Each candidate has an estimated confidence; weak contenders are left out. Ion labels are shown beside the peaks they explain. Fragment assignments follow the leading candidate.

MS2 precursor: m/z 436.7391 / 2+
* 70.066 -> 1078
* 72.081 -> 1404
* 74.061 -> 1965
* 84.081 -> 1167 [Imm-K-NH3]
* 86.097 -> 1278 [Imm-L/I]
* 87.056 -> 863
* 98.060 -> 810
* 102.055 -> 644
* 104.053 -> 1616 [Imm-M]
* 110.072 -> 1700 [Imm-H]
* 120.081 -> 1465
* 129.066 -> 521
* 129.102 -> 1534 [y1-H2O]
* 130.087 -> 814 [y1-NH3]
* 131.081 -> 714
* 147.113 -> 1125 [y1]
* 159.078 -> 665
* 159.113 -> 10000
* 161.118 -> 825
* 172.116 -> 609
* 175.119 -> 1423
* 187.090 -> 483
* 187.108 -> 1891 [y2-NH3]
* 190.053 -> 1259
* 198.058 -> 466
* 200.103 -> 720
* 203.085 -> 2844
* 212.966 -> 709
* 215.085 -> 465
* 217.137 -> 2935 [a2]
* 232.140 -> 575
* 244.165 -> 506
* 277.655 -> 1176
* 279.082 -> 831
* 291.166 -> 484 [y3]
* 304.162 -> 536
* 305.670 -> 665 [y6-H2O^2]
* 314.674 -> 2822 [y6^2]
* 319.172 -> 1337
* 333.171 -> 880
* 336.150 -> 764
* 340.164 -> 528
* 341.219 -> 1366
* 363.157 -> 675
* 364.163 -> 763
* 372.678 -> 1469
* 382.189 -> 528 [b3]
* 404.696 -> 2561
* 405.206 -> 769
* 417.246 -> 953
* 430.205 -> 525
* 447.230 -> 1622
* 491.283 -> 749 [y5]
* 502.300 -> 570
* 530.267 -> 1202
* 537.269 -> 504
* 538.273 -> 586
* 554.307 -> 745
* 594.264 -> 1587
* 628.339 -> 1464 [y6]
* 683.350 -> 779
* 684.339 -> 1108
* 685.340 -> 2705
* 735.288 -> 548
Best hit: MIHSLSGK
Est. probability: 0.90
Other candidates: -
Molecular formula: C37H65N11O11S
Theoretical neutral mass: 871.4586 Da
Precursor error: +5.8 ppm
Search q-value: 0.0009
Protein match: Kynurenine 3-monooxygenase (KMO, A0A3Q1M294)

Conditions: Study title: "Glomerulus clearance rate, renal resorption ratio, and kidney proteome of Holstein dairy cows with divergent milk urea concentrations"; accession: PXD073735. Biological source: Bos taurus. Recorded for this sample: strain: German Holstein; material: kidney cortex and medulla; medium: total mixed ration, 15% crude protein. Proteins were cut into peptides with trypsin. Acquisition instrument: Q Exactive HF.